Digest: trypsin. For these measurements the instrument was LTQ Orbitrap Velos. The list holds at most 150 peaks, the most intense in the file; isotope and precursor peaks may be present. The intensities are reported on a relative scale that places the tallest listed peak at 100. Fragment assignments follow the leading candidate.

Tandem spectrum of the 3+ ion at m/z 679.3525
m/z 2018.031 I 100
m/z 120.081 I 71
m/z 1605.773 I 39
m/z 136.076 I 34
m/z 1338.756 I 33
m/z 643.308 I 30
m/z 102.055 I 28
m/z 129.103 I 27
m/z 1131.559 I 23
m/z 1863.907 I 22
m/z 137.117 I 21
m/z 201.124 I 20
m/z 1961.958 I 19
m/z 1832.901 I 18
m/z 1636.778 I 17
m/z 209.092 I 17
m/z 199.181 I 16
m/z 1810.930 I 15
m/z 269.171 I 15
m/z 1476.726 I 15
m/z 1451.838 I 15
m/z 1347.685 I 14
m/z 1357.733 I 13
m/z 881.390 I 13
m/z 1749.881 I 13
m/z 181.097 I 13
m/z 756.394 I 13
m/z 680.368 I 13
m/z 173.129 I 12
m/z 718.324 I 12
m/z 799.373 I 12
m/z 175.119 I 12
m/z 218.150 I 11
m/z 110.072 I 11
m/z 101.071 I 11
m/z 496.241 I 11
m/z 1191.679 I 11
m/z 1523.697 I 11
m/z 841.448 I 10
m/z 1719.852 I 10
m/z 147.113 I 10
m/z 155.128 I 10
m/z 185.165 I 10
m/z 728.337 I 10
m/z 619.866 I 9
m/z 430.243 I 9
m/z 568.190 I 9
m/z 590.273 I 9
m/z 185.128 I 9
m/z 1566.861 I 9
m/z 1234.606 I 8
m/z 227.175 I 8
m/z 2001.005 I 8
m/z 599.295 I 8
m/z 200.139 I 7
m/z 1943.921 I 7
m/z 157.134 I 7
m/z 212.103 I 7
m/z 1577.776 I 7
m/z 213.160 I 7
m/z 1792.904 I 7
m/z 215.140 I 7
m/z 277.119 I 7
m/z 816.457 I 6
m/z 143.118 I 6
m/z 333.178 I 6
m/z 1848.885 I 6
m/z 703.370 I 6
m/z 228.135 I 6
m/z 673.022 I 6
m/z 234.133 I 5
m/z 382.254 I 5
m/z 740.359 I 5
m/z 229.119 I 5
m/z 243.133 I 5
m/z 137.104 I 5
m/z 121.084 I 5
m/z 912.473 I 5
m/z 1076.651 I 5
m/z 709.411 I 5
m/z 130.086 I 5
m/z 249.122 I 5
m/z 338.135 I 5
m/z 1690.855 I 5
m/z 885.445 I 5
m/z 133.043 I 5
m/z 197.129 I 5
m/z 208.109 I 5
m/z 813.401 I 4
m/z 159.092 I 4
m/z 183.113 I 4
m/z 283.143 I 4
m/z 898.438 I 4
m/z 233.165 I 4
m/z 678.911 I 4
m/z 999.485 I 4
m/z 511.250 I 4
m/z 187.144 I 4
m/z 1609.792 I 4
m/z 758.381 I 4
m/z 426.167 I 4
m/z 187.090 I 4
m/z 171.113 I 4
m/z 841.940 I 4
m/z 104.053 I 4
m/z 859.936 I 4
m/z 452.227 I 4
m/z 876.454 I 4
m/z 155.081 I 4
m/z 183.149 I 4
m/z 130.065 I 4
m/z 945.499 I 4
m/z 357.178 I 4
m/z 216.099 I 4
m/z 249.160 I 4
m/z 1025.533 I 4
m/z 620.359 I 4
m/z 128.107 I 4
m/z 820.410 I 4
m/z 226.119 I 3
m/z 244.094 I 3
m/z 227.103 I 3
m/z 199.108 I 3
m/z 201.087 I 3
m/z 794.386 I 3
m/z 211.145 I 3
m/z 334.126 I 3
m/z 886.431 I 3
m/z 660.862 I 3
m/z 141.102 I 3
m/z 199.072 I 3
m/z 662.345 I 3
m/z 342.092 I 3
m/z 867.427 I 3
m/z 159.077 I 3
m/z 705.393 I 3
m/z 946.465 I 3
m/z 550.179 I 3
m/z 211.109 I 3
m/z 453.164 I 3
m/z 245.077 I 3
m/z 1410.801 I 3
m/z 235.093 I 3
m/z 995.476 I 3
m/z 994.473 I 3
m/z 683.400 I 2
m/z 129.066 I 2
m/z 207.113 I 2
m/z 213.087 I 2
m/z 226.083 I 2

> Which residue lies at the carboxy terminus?
Lysine, K.

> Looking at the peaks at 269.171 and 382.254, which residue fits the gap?
The interval measures 113.083 and matches leucine or isoleucine (L/I), residue mass 113.084.

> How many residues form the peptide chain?
It has 17 residues.

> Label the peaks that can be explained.
120.08 = Imm-F | 1338.76 = y11 | 102.06 = Imm-E | 1863.91 = b16-H2O | 137.12 = y1-H2O | 1636.78 = b14-H2O | 209.09 = b2-NH3 | 1810.93 = y15 | 269.17 = y2 | 1451.84 = y12 | 1749.88 = b15-H2O | 101.07 = a1 | 1191.68 = y10 | 1523.70 = b13-H2O | 841.45 = y14²⁺ | 155.13 = y1 | 568.19 = b5-NH3 | 1566.86 = y13 | 1792.90 = y15-H2O | 382.25 = y3 | 121.08 = Imm-F iso1 | 1076.65 = y9 | 338.14 = b3-NH3 | 208.11 = b2-H2O | 945.50 = y16-H2O²⁺ | 226.12 = b2 | 453.16 = b4-NH3

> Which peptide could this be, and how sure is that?
QPEDDLFDR[Label:13C(6)15N(4)]LNTSILNK[Label:13C(6)15N(2)]
Chance of being right: 99%
Next best: n/a

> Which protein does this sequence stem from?
DNA topoisomerase I (P79994), residues 560 to 576; the same sequence is also encoded elsewhere (other genes: 1).

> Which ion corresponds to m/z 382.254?
m/z 382.254 is y3: the last 3 residues (LNK), charge 1+.